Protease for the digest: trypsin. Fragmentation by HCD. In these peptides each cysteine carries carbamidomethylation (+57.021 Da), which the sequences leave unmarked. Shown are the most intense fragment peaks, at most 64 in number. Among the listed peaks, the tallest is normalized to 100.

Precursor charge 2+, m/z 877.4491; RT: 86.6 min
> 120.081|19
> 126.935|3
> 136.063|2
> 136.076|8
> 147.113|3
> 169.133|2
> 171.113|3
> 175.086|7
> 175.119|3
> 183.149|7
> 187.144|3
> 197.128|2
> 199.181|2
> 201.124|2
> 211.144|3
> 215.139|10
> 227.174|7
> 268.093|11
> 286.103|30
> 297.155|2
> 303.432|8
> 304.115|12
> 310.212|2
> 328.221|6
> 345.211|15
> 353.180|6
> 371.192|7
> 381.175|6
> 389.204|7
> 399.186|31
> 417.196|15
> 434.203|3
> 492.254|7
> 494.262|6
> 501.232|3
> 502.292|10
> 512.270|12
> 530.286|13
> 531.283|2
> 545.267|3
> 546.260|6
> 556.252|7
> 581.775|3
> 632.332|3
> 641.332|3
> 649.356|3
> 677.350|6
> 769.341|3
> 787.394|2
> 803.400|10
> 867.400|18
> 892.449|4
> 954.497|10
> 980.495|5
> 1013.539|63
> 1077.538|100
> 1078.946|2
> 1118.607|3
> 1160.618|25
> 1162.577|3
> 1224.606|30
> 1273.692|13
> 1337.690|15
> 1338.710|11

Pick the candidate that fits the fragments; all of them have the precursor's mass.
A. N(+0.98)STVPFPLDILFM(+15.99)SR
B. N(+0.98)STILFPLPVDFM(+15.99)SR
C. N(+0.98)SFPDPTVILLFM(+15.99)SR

B.

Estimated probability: 0.98
Peak labels:
- 120.081: immonium F
- 169.133: int(PV-CO)
- 175.119: y1
- 183.149: int(PL-CO)
- 187.144: int(TI-CO)
- 197.128: int(PV)
- 199.181: int(IL-CO)
- 211.144: int(PL)
- 215.139: int(TI)
- 227.174: int(IL)
- 286.103: b3-H2O
- 304.115: b3
- 310.212: int(LPV)
- 328.221: int(TIL)
- 389.204: a4
- 399.186: b4-H2O
- 417.196: b4
- 434.203: y7^2
- 492.254: y4-CH4SO
- 512.270: b5-H2O
- 530.286: b5
- 556.252: y4
- 649.356: a6
- 677.350: b6
- 803.400: y7-CH4SO
- 867.400: y7
- 980.495: y8
- 1013.539: y9-CH4SO
- 1077.538: y9
- 1224.606: y10
- 1273.692: y11-CH4SO
- 1337.690: y11